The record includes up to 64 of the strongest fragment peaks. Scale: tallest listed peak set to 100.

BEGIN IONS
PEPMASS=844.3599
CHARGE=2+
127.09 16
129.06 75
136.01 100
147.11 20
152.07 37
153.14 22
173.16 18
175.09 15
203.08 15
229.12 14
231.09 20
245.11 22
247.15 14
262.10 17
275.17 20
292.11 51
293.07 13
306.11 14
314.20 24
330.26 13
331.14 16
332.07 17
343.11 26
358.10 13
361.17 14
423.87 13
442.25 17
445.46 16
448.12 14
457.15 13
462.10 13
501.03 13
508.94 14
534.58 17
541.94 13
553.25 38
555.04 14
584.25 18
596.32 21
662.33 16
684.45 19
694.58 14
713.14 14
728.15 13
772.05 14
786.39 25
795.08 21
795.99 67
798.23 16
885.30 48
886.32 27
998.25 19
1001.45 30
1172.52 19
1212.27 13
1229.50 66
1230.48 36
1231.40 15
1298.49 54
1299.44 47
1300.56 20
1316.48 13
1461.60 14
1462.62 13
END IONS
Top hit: KYS[Phospho]GSSLSNMGAYSR
Confidence in the match: probable
Theoretical neutral mass: 1686.7073 Da
Backbone bonds with an ion: 8 of 14
Protein: Pleckstrin homology-like domain family B member 2 (Phldb2, Q8K1N2)
Species: Mus musculus
Stretches of unproven order: K1-Y2, S5-L7, N9-M10, G11-Y13
Fragment assignments:
immonium Y 136.01
y_1 175.09
y_2-NH3 245.11
y_2 262.10
b_2-NH3 275.17
b_2 292.11
b_3-H3PO4 361.17
y_5 553.25
y_7 798.23
y_8 885.30
y_8+i 886.32
y_11 1172.52
y_12 1229.50
y_12+i 1230.48
y_13-H3PO4 1298.49
y_13-H3PO4+i 1299.44
y_14-H3PO4 1461.60
y_14-H3PO4+i 1462.62

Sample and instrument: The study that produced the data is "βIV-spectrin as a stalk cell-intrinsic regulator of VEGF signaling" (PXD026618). The sample derives from Mus musculus. Recorded for this sample: material: endothelial cells; extract: phosphopeptide enrichment, TiO2. MS/MS acquired on Orbitrap Fusion Lumos. The fragment scans are low resolution (about ±0.5 m/z).